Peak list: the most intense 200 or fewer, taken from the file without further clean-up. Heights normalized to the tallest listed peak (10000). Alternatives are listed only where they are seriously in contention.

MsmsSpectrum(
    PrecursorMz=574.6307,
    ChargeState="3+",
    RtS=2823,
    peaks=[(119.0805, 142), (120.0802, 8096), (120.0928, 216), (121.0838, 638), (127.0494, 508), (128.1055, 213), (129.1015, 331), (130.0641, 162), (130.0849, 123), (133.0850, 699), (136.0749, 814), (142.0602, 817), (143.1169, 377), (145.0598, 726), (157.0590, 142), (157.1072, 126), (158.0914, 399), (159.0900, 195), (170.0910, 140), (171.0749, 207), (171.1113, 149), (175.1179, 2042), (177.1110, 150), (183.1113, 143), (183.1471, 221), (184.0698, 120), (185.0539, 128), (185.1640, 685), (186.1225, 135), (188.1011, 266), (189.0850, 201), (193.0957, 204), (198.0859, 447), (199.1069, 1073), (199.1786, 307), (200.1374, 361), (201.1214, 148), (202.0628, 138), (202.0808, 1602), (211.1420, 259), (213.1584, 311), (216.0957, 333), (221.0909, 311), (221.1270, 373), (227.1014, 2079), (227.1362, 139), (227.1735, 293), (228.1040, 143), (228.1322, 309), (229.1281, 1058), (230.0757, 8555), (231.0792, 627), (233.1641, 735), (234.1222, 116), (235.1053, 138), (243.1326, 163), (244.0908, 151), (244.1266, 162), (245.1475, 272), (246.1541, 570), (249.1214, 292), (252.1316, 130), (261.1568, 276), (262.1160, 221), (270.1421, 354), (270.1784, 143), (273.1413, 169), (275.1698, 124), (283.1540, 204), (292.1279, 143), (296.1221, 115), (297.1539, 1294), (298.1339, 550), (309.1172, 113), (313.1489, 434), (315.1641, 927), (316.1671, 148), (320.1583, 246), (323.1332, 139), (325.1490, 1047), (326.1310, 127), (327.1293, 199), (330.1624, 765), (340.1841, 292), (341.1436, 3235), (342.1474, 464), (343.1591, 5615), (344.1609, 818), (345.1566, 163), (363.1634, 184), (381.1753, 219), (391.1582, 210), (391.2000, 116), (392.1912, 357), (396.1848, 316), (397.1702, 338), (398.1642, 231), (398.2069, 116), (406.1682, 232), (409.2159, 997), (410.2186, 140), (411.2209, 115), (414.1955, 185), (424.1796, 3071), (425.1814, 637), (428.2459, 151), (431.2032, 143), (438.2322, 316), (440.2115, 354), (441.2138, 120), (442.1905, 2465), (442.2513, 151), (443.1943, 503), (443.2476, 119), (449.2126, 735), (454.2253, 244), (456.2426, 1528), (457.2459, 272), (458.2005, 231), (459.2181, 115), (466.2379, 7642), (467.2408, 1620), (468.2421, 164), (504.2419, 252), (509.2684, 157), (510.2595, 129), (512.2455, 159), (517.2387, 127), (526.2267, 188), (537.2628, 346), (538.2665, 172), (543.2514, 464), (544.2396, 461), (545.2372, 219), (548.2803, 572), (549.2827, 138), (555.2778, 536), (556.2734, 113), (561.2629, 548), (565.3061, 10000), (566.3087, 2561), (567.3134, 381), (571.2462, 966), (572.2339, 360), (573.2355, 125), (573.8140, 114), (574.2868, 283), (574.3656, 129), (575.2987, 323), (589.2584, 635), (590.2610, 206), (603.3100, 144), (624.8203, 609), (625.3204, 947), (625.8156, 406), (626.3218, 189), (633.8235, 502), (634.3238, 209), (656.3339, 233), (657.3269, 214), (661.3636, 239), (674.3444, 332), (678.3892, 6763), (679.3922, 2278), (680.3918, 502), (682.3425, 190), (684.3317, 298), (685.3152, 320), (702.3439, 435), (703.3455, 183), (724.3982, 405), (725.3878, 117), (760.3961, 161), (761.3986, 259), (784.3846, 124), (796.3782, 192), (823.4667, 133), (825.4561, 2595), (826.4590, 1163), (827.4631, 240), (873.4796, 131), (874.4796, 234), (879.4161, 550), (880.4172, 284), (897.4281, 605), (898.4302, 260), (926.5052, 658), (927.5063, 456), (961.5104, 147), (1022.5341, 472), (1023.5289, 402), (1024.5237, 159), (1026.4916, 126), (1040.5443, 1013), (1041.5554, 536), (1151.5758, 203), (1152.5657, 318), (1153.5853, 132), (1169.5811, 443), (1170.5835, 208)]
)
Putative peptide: (+57.02)-DGLLPENTFIVGYAR (0.65); D(+57.02)GLLPENTFIVGYAR (0.10); something unlisted (0.25)
Positional isomers that this scan does not fully resolve.
Neutral mass: 1720.870 Da
Matched peaks under the best match: 565.3061 -> y5+, 230.0757 -> b2+, 120.0802 -> imm(F), 466.2379 -> y4+, 678.3892 -> y6+, 343.1591 -> b3+, 341.1436 -> PEN internal, 825.4561 -> y7+, 566.3087 -> y5+ isotope, 442.1905 -> PENT internal, 679.3922 -> y6+ isotope, 227.1014 -> PE internal, 175.1179 -> y1+, 467.2408 -> y4+ isotope, 202.0808 -> a2+, 456.2426 -> b4+, 826.4590 -> y7+ isotope, 199.1069 -> PE-CO internal, 229.1281 -> y2-NH3+, 325.1490 -> b3-H2O+, 1040.5443 -> y9+, 409.2159 -> y3+, 315.1641 -> a3+, 344.1609 -> b3+ isotope, 136.0749 -> imm(Y), 449.2126 -> y4-NH3+, 233.1641 -> FI-CO internal, 145.0598 -> a1+, 185.1640 -> IV-CO internal, 926.5052 -> y8+, 121.0838 -> imm(F) isotope, 589.2584 -> PENTF internal, 231.0792 -> b2+ isotope, 624.8203 -> y11-H2O++, 897.4281 -> b8+, 548.2803 -> y5-NH3+, 246.1541 -> y2+, 879.4161 -> b8-H2O+, 1041.5554 -> y9+ isotope, 443.1943 -> PENT internal isotope, 680.3918 -> y6+ 2nd isotope, 633.8235 -> y11++, 1022.5341 -> y9-H2O+, 342.1474 -> PEN internal isotope, 927.5063 -> y8+ isotope, 198.0859 -> NT-H2O internal, 1169.5811 -> y10+, 702.3439 -> PENTFI internal, 1023.5289 -> y9-H2O+ isotope, 158.0914 -> y1-NH3+, 567.3134 -> y5+ 2nd isotope, 143.1169 -> GL-CO internal, 221.1270 -> TF-CO internal, 392.1912 -> y3-NH3+, 216.0957 -> NT internal, 1152.5657 -> y10-NH3+, 438.2322 -> b4-H2O+, 213.1584 -> IV internal, 221.0909 -> GY internal, 199.1786 -> LL-CO internal, 227.1735 -> LL internal, 340.1841 -> LPE internal, 249.1214 -> TF internal, 880.4172 -> b8-H2O+ isotope, 261.1568 -> FI internal, 457.2459 -> b4+ isotope, 188.1011 -> NT-CO internal, 898.4302 -> b8+ isotope, 211.1420 -> LP internal, 320.1583 -> VGY internal, 454.2253 -> LPEN internal, 827.4631 -> y7+ 2nd isotope, 661.3636 -> y6-NH3+, 183.1471 -> LP-CO internal, 634.3238 -> y11++ isotope, 1170.5835 -> y10+ isotope, 590.2610 -> PENTF internal isotope, 193.0957 -> GY-CO internal, 283.1540 -> y5++, 1151.5758 -> y10-H2O+, 796.3782 -> b7+, 682.3425 -> b6+, 363.1634 -> NTF internal, 703.3455 -> PENTFI internal isotope, 468.2421 -> y4+ 2nd isotope, 345.1566 -> NTF-H2O internal, 1024.5237 -> y9-H2O+ 2nd isotope, 244.0908 -> EN internal, 428.2459 -> a4+, 171.1113 -> GL internal, 316.1671 -> a3+ isotope, 228.1040 -> PE internal isotope, 270.1784 -> IVG internal, 292.1279 -> GYA internal, 410.2186 -> y3+ isotope, 323.1332 -> PEN-H2O internal, 235.1053 -> YA internal, 549.2827 -> y5-NH3+ isotope, 157.1072 -> y1-H2O+, 1026.4916 -> b9-H2O+

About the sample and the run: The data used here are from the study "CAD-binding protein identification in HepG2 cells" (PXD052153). This one is from Homo sapiens. Anti-FLAG M2 agarose pull-down of FLAG-CAD from HepG2 cells, washed in ammonium bicarbonate, on-bead DTT/IAA reduction-alkylation and trypsin digestion, C18 cleanup; LC-MS/MS on Q Exactive. Sample details: strain: HepG2; material: cell lysate; genotype: stable expression of FLAG-tagged CAD; treatment: pull-down with bait FLAG-CAD; extract: anti-FLAG M2 affinity purification, on-bead tryptic digest. Proteins were cut into peptides with trypsin. Acquired on Q Exactive with HCD.